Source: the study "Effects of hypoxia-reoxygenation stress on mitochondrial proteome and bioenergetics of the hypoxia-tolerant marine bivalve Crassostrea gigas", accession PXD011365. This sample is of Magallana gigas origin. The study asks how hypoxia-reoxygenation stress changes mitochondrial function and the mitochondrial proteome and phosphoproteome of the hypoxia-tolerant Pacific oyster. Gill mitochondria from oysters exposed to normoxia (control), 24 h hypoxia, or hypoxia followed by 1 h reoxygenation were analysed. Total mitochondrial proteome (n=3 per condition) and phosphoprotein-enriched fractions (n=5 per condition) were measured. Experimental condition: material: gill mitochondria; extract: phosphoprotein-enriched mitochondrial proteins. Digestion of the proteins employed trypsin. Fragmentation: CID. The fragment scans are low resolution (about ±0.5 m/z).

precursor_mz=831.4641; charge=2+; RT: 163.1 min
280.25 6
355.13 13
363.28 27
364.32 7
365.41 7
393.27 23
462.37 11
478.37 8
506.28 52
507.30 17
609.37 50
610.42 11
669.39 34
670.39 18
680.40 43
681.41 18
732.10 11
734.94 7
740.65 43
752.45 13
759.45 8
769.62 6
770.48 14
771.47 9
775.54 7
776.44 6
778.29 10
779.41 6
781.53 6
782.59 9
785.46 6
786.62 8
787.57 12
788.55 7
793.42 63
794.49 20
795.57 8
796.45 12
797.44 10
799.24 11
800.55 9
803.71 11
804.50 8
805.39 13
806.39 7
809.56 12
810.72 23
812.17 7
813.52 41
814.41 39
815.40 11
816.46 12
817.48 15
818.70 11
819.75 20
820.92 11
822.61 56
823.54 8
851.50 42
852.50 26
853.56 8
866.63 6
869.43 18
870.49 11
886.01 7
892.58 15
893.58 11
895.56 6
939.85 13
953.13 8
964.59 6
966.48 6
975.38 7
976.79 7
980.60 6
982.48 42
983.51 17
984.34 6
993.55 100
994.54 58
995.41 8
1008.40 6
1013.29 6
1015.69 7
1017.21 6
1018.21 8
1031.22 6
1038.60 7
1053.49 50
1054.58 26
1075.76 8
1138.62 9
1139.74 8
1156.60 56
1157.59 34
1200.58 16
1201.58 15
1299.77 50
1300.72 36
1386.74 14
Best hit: (pyro)-QAPLLYTVIAFVSEK (confident, 99%)
Calculated monoisotopic mass: 1660.9076 Da
Error: +3.6 ppm
Share of listed intensity explained: 66%
Backbone bonds with an ion: 12 of 14
Precursor neutral mass: 1660.914 Da
Matched peaks: 993.55 -> y9; 793.42 -> y7; 994.54 -> y9 isotope; 822.61 -> parent-H2O++; 1156.60 -> y10; 506.28 -> b5; 1299.77 -> b12; 1053.49 -> b10; 609.37 -> y5; 740.65 -> y13++; 680.40 -> y6; 982.48 -> b9; 851.50 -> b8-H2O; 1300.72 -> b12 isotope; 669.39 -> b6; 1157.59 -> y10 isotope; 363.28 -> y3; 1054.58 -> b10 isotope; 393.27 -> b4; 794.49 -> y7 isotope; 681.41 -> y6 isotope; 869.43 -> b8; 670.39 -> b6 isotope; 983.51 -> b9 isotope; 507.30 -> b5 isotope; 1200.58 -> b11; 892.58 -> y8; 1201.58 -> b11 isotope; 770.48 -> b7; 1386.74 -> b13; 752.45 -> b7-H2O; 462.37 -> y4; 870.49 -> b8 isotope; 610.42 -> y5 isotope; 893.58 -> y8 isotope; 1138.62 -> y10-H2O; 478.37 -> a5; 1139.74 -> y10-H2O isotope; 364.32 -> y3 isotope; 775.54 -> y7-H2O; 964.59 -> b9-H2O; 280.25 -> b3